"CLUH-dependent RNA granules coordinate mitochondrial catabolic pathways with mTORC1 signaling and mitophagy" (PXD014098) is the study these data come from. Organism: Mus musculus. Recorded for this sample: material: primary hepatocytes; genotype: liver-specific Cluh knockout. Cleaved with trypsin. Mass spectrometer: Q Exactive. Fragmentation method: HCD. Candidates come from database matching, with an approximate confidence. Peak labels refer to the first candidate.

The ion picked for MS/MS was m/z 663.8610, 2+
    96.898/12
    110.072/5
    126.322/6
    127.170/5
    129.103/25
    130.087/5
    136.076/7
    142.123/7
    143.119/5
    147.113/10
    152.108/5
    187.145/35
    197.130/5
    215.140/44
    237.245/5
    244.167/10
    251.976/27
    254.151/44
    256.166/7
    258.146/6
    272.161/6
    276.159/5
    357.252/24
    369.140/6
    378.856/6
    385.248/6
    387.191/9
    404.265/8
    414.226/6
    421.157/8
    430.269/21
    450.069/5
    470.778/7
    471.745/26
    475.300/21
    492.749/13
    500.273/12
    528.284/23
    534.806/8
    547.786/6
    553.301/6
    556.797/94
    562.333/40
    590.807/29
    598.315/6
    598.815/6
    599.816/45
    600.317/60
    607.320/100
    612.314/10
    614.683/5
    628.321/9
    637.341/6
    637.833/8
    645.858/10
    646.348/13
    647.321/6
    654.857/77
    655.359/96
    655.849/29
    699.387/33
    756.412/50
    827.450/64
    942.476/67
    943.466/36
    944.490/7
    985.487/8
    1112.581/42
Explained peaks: 147.11 = y1, 404.27 = y3, 475.30 = y4, 562.33 = y5, 699.39 = y6, 756.41 = y7, 827.45 = y8, 414.23 = y8(2+), 942.48 = y9, 471.75 = y9(2+), 528.28 = y10(2+), 1112.58 = y11, 556.80 = y11(2+), 607.32 = y12(2+), 215.14 = b2, 272.16 = b3, 385.25 = b4, 500.27 = b5, 590.81 = b12(2+), 129.10 = y1-H2O, 130.09 = y1-NH3, 547.79 = y11-H2O(2+), 598.32 = y12-H2O(2+), 598.82 = y12-NH3(2+), 197.13 = b2-H2O, 254.15 = b3-H2O, 553.30 = b6-H2O, 187.15 = a2, 244.17 = a3, 357.25 = a4, 654.86 = precursor-H2O(2+), 387.19 = int(TGLD), 110.07 = Imm-H, 655.36 = precursor-H2O(2+)+i
Sequence: LTGLDAGHSATRK, 99%
Mods: none | Elemental formula: C55H95N19O19 | Theoretical neutral mass: 1325.7052 Da | Mass error: +1.7 ppm | Cleavages seen: 11 of 12 | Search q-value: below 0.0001 | Taxon: Mus musculus | Observed mass: 1325.707 Da